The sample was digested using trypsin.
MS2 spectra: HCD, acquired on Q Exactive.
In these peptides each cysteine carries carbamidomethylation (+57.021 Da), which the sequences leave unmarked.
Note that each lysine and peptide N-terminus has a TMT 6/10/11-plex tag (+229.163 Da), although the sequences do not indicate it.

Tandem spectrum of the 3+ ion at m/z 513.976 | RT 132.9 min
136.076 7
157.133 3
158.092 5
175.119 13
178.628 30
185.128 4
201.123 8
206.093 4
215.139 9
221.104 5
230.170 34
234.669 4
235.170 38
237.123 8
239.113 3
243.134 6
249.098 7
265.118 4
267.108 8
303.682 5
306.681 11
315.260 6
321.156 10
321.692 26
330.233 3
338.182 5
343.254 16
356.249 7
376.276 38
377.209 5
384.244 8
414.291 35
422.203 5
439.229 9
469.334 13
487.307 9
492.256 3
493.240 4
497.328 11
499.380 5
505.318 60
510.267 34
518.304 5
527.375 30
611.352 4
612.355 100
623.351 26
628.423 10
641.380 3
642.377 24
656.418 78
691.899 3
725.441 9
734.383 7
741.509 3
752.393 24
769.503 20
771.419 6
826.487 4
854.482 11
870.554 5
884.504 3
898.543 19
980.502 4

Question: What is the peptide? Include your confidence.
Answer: LALELEHEK (secure, 99%)

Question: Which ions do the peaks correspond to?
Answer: 376.276 y(1) | 505.318 y(2) | 642.377 y(3) | 321.692 y(3) 2+ | 771.419 y(4) | 884.504 y(5) | 343.254 b(1) | 414.291 b(2) | 527.375 b(3) | 656.418 b(4) | 769.503 b(5) | 898.543 b(6) | 518.304 b(7) 2+ | 487.307 y(2)-H2O | 377.209 y(4)-H2O 2+ | 315.260 a(1) | 499.380 a(3) | 628.423 a(4) | 741.509 a(5) | 870.554 a(6) | 157.133 internal-AL-CO | 185.128 internal-AL | 215.139 internal-LE-CO | 239.113 internal-EH-CO | 243.134 internal-LE | 249.098 internal-EH-H2O | 267.108 internal-EH | 230.170 tag ion

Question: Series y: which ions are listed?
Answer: y1, y2, y3, y4 and y5.

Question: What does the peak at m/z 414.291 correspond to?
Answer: m/z 414.291: b(2), the first 2 residues (LA), charge 1+.

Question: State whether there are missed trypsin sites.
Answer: None.